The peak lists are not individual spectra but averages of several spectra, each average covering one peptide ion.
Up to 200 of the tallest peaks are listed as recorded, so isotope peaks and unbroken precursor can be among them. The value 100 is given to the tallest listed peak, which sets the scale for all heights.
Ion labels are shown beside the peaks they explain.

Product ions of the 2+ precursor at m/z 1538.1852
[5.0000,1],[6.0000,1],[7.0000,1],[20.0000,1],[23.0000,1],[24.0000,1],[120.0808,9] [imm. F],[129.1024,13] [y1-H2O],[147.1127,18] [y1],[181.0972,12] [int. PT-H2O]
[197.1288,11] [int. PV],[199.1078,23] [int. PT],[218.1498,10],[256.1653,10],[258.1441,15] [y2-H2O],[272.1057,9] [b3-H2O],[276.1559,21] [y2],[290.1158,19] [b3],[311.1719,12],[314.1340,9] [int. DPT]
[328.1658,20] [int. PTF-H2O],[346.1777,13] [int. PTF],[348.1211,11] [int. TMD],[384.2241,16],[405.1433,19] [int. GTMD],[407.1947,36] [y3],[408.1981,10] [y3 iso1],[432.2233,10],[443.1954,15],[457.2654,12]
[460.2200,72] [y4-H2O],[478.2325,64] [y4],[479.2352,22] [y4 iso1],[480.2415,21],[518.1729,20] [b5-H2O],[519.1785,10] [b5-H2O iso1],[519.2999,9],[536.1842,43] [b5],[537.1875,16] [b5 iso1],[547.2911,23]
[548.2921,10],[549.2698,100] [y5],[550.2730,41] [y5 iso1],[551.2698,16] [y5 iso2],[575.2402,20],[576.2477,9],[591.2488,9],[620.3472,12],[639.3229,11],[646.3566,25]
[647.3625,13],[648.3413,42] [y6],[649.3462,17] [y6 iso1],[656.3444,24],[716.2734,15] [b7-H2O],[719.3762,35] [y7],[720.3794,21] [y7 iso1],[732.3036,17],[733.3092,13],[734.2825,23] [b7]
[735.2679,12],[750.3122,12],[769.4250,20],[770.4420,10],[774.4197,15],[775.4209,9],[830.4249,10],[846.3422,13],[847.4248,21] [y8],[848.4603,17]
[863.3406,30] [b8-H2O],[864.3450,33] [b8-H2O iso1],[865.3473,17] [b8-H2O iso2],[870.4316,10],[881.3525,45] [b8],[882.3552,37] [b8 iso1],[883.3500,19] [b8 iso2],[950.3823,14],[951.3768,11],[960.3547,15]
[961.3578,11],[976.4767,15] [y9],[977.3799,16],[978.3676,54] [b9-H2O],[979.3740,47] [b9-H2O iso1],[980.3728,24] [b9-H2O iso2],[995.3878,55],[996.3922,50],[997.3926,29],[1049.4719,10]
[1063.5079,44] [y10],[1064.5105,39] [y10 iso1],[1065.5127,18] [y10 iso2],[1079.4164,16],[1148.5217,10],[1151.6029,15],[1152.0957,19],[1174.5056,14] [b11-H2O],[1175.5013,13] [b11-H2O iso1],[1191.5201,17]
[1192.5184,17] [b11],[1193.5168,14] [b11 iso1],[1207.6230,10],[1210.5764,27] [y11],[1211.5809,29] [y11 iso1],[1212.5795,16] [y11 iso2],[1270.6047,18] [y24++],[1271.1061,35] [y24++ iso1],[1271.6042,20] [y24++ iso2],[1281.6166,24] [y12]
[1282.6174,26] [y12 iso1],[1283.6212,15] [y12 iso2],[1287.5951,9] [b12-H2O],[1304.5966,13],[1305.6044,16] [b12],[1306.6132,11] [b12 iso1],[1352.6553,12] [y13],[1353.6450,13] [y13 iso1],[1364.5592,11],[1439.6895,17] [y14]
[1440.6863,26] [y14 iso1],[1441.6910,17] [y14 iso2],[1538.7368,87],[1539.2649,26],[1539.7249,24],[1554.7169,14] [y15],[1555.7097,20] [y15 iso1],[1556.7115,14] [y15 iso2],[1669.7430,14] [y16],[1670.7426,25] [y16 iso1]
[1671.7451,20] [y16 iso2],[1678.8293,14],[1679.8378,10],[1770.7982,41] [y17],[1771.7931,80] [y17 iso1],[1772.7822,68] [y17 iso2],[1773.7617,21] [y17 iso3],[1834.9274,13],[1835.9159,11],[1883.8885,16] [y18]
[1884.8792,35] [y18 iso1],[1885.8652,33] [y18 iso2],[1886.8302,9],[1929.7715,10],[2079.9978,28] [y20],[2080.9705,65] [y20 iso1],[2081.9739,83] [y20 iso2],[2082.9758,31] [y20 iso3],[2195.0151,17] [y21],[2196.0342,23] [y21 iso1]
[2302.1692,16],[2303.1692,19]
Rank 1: MGTMDPTFN(+0.98)PVITDDSAAFSEQAVAAMEK (firm, 99%)
Modified residues: deamidation on N9 | Theoretical neutral mass: 3074.3559 Da | Intensity explained: 70% | From protein: Glucose-1-phosphatase (agp, P19926) | Order taken from the database: M1-T3, M4-D5, P6-T7, P10-V11

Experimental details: Species of origin: Escherichia coli. Fragmentation by HCD.